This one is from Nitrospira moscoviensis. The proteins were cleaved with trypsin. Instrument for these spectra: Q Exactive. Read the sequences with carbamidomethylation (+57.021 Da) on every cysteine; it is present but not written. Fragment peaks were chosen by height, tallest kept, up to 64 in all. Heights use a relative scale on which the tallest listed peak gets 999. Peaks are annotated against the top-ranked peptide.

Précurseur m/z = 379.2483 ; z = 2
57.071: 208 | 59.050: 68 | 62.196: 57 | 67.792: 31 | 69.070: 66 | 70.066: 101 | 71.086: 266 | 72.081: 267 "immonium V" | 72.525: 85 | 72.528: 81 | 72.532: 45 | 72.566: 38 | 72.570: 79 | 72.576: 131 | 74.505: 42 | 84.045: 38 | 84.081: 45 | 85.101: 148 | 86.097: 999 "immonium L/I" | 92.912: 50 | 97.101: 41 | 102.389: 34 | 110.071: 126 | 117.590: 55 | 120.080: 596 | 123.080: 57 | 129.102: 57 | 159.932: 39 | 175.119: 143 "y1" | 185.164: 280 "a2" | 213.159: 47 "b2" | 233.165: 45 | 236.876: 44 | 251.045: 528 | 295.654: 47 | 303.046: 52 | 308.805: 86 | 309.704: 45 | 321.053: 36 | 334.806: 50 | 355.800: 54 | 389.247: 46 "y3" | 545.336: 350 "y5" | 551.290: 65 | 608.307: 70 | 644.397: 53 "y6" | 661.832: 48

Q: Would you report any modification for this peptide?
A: The answer is no.

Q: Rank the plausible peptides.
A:
#1 IVGVITR (confidence 85%)

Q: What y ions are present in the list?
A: y1, y3, y5 and y6.

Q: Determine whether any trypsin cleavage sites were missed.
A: Zero missed sites.